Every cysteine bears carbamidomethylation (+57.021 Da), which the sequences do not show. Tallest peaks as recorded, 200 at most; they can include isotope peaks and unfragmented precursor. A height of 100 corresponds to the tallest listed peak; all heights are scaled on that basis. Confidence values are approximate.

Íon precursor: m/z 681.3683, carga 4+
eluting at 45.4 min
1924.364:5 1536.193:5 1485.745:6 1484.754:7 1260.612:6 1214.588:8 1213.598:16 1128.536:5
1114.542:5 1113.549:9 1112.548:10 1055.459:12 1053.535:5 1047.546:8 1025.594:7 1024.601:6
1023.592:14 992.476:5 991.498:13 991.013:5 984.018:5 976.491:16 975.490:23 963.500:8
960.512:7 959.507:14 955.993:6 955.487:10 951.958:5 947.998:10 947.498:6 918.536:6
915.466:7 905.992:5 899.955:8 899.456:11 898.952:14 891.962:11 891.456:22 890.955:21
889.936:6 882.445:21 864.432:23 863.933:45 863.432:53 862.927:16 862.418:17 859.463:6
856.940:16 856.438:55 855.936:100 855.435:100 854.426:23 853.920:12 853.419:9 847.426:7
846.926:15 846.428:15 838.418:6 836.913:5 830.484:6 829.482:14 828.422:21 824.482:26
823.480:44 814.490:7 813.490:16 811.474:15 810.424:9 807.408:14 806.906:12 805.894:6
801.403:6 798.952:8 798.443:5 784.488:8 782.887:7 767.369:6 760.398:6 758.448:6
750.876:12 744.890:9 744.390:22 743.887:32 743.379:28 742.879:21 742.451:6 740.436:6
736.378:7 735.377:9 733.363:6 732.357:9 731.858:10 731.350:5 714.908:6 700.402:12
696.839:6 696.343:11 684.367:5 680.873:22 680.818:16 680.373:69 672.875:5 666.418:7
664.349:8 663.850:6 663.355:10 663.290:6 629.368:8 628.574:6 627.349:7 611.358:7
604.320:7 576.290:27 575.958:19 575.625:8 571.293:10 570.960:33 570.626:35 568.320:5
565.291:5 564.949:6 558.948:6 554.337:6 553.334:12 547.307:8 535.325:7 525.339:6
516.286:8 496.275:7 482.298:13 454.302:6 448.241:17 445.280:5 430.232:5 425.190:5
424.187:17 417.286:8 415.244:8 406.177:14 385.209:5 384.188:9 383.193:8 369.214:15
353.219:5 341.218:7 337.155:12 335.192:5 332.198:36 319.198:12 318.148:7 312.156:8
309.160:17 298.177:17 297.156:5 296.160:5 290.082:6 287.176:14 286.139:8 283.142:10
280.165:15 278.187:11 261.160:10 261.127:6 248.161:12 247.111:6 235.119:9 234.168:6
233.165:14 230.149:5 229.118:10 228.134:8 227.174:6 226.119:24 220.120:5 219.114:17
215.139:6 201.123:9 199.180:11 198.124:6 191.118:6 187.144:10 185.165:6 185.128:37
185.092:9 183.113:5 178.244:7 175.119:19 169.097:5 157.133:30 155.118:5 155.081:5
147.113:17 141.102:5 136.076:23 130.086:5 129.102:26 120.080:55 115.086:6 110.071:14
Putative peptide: LAFLPSLALAP[+15.9949]QGTITHFGSHVEATK - 0.50 or LAFLP[+15.9949]SLALAPQGTITHFGSHVEATK - 0.10 or none of these - 0.40
Ions assigned, assuming the first: H immonium = 110.07, F immonium = 120.08, y1-H2O = 129.10, y1-NH3 = 130.09, y1 = 147.11, a2 = 157.13, b2 = 185.13, y2-H2O = 230.15, y2 = 248.16, internal LPS-H2O = 280.17, internal LPS = 298.18, y3 = 319.20, b3 = 332.20, internal PSLA = 369.21, a4 = 417.29, y4-H2O = 430.23, b4 = 445.28, y4 = 448.24, internal PSLAL = 482.30, y5 = 547.31, internal PSLALA = 553.33, internal PSLALA 13C = 554.34, y16(3+) = 575.96, y16(3+) 13C = 576.29, b6-H2O = 611.36, b6 = 629.37, y6 = 684.37, b7 = 742.45, y14(2+) = 742.88, y14(2+) 13C = 743.38, y14(2+) 13C2 = 743.89, y14(2+) 13C3 = 744.39, y15(2+) = 806.91, y15(2+) 13C = 807.41, b8 = 813.49, b8 13C = 814.49, y8 = 828.42, y16-H2O(2+) = 854.43, b25(3+) = 859.46, y16(2+) = 863.43, y16(2+) 13C = 863.93, y16(2+) 13C2 = 864.43, y17(2+) = 898.95, y17(2+) 13C = 899.46, y17(2+) 13C2 = 899.96, y18(2+) = 955.49, y18(2+) 13C = 955.99, y9 = 975.49, y9 13C = 976.49, y19(2+) = 991.01, y20(2+) = 1047.55, y10 = 1112.55, y10 13C = 1113.55, y11 = 1213.60, y14 = 1484.75, y14 13C = 1485.75

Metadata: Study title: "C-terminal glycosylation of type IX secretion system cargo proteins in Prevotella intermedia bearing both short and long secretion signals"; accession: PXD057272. Sample: Prevotella intermedia ATCC 25611 = DSM 20706. Conditions of this sample: strain: ATCC 25611; medium: brain-heart infusion and tryptic soy broth with hemin, vitamin K and cysteine; time: 24 h growth. Protease used: trypsin. The instrument used was Orbitrap Fusion Lumos.